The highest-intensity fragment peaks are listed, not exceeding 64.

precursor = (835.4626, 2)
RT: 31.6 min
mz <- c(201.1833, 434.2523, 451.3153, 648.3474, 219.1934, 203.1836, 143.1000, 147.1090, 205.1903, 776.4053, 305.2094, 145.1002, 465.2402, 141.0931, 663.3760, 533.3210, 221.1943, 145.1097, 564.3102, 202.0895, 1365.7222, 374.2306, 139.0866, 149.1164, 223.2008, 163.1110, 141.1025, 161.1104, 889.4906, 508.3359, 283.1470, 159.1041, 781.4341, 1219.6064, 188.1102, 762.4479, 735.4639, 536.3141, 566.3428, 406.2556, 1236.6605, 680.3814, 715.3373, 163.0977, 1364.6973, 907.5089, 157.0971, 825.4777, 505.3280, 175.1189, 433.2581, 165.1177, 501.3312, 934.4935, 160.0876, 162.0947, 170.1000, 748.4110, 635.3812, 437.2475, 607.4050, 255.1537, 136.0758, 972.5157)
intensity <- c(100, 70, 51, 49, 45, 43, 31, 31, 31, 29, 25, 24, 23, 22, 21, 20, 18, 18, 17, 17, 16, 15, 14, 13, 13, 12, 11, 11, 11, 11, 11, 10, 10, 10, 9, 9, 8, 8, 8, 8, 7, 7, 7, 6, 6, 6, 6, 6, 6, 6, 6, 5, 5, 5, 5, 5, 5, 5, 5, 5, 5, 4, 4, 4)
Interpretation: (itraq8)-Q(deam)VDQLTNDK(itraq8) (99%)
Mods: an iTRAQ 8-plex tag on the N-terminus, deamidation on Q1 and an iTRAQ 8-plex tag on K9
Chemical formula: C57[13C]14H120N18[15N]2O25
Calculated mass: 1668.9144 Da
Error: -2.2 ppm
Bonds covered: 8 of 8
Protein: Vimentin (VIM, P08670)
Location: 160-168
Taxon: Homo sapiens
Precursor neutral mass: 1668.911 Da
Annotated peaks:
y1: 451.32
y2: 566.34
y3: 680.38
y4: 781.43
y8: 1236.66
b1: 434.25
b2: 533.32
b3: 648.35
b4: 776.41
b5: 889.49
b8: 1219.61
b6-18: 972.52
a1: 406.26
a2: 505.33
a4: 748.41
cleaved tag: 305.21

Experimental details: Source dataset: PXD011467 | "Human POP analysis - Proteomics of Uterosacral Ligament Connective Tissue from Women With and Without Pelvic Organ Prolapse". In terms of species, the sample is from Homo sapiens. Sample conditions: material: uterosacral ligament connective tissue. The peptides come from proteins digested with trypsin. Which instrument? Q Exactive.